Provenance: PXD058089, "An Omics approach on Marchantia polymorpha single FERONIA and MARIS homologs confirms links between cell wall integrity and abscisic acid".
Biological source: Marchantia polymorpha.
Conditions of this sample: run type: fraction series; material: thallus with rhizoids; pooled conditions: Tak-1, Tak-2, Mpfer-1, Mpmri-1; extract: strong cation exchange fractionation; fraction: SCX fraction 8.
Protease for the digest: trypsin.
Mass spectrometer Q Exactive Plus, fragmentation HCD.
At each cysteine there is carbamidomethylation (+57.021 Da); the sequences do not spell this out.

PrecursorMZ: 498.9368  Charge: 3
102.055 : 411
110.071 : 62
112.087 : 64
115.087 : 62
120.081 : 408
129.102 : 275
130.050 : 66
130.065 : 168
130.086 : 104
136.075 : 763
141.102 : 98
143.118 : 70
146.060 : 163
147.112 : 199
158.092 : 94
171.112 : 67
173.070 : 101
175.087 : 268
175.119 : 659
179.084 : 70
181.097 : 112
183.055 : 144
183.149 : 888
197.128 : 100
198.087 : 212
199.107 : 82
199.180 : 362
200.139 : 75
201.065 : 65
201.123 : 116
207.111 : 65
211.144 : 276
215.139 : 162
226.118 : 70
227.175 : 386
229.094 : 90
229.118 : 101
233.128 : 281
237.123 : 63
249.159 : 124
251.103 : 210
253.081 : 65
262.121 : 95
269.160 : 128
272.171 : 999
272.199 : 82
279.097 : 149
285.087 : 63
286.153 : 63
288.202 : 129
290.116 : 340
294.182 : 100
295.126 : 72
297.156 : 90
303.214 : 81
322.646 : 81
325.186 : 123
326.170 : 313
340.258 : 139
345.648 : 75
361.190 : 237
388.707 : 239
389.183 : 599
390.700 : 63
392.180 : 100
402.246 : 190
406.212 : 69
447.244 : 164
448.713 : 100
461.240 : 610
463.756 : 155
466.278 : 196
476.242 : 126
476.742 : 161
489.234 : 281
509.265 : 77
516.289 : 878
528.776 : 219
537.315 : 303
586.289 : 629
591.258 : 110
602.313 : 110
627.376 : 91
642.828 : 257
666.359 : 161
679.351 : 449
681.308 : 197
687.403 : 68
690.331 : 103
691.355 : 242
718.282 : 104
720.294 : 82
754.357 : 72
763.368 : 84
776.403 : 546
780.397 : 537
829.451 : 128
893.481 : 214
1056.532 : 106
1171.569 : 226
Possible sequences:
1. IPIDYINEAYKR (confidence 99%)
Modified residues: none | Chemical formula: C69H107N17O20 | Error: +0.5 ppm | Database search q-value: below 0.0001 | Precursor neutral mass: 1493.789 Da | Order not shown by the fragments: none
Fragment assignments:
183.149 → a2
136.075 → imm(Y)
175.119 → y1
586.289 → y9^2+
461.240 → y11^3+
780.397 → y6
102.055 → imm(E)
326.170 → internal-PID
537.315 → y4
489.234 → internal-PIDY
211.144 → b2
642.828 → y10^2+
691.355 → y11^2+
1171.569 → y9
528.776 → y8^2+
893.481 → y7
466.278 → y3
447.244 → y7^2+
666.359 → y5
269.160 → y4^2+
829.451 → b7
602.313 → b5
1056.532 → y8
392.180 → internal-IDY
158.092 → y1-NH3
763.368 → y6-NH3
303.214 → y2
112.087 → imm(R-NH3)
390.700 → y6^2+